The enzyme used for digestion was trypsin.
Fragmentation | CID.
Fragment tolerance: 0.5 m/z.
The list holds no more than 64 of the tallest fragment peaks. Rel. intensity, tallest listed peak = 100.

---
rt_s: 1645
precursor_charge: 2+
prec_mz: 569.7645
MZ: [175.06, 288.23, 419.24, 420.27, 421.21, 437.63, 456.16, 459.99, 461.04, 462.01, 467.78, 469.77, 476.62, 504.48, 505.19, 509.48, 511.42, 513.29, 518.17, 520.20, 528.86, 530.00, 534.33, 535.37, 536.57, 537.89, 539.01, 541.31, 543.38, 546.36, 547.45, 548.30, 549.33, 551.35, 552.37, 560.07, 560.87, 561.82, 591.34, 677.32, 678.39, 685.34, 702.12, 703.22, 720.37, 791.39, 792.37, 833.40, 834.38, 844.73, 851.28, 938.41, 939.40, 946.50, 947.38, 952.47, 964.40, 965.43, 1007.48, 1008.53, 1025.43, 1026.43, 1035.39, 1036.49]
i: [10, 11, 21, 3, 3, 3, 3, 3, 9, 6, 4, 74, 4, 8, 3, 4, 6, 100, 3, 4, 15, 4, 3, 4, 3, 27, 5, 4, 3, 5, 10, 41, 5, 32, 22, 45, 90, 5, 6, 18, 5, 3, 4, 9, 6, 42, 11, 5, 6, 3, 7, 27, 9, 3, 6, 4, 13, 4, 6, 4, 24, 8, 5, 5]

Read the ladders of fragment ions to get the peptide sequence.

Since the precursor at m/z 569.7645 has charge 2+, its neutral mass is 1137.514 Da.

Beginning at water plus a proton (19.018), read the y ions from the C-terminus:
y1 175.06: +156.04 = R
y2 288.23: +113.17 = L/I
y3 419.24: +131.01 = M
y4 548.30: +129.06 = E
y5 677.32: +129.02 = E
y6 791.39: +114.07 = N
y7 938.41: +147.02 = a mass that would fit F, or M(+15.99)
y8 1025.43: +87.02 = S
Delta (MH+ - last y): 113.09 = L/I

The b ions, taken from the N-terminus, build up from a proton (1.007):
b 591.34: +590.33 = an unread stretch
b 720.37: +129.03 = E
b 851.28: +130.91 = M
b 964.40: +113.12 = L/I
Between the last b ion and the whole peptide (MH+ - H2O): 156.11 = R

Together the steps give LS{147.02}NEEMLR, with each open stretch written as its mass. L is written for L/I.

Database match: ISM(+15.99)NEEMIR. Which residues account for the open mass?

147.02: M(+15.99), 147.035 by calculation
Peptide mass: 1137.516 Da (calculated).

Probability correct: 99%
Fragment ions:
175.06 y1 +R
288.23 y2 +I
419.24 y3 +M
548.30 y4 +E
677.32 y5 +E
791.39 y6 +N
938.41 y7 +M(+15.99)
469.77 y7 2+
1025.43 y8 +S
513.29 y8 2+
591.34 b5
720.37 b6 +E
851.28 b7 +M
964.40 b8 +I
1007.48 y8-H2O
703.22 b6-NH3
833.40 b7-H2O
834.38 b7-NH3
946.50 b8-H2O
947.38 b8-NH3
560.87 precursor-H2O 2+
420.27 y3 isotope
549.33 y4 isotope
678.39 y5 isotope
792.37 y6 isotope
939.40 y7 isotope
965.43 b8 isotope
1008.53 y8-H2O isotope
1026.43 y8 isotope